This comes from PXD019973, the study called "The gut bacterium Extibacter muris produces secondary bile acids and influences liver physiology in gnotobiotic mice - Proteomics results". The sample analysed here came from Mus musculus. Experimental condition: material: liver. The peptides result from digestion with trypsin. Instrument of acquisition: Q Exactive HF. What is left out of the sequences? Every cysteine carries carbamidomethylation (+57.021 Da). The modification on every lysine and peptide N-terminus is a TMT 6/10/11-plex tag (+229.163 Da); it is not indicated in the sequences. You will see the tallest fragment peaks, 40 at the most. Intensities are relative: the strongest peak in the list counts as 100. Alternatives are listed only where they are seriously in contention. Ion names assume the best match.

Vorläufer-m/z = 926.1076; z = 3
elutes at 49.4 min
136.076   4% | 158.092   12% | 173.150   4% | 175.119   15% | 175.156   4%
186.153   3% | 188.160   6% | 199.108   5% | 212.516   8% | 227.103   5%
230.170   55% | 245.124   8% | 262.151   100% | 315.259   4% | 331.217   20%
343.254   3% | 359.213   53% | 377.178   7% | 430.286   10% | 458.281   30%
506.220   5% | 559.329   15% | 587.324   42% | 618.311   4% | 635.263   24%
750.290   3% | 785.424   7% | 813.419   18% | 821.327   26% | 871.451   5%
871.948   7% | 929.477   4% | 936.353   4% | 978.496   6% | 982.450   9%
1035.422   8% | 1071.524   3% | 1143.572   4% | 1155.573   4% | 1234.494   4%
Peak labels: 175.12 -> y1, 262.15 -> y2, 377.18 -> y3, 506.22 -> y4, 635.26 -> y5, 750.29 -> y6, 821.33 -> y7, 936.35 -> y8, 1035.42 -> y9, 982.45 -> y15++, 359.21 -> b1, 458.28 -> b2, 587.32 -> b3, 813.42 -> b5, 871.45 -> b11++, 978.50 -> b13++, 1071.52 -> b15++, 158.09 -> y1-NH3, 245.12 -> y2-NH3, 331.22 -> a1, 430.29 -> a2, 559.33 -> a3, 785.42 -> a5, 199.11 -> int(PT), 227.10 -> int(EP), 929.48 -> int(PTEEKD), 230.17 -> cleaved tag, 871.95 -> b11++ iso1
Best hit: EVEPEPTEEKDVDADEEDSR
Certainty: 0.99
Next best: none
Elemental formula: C109[13C]8H184N26[15N]2O49 | Calculated monoisotopic mass: 2775.2976 Da | Error: +1.2 ppm | Matched intensity: 91% | Bonds covered: 13 of 19 | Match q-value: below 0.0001 | Source protein: Eukaryotic translation initiation factor 2 subunit 2 (Eif2s2, Q99L45) | Residues: 43-62 | Species: Mus musculus | Residues whose order the peaks leave open: P4-E5, P6-D11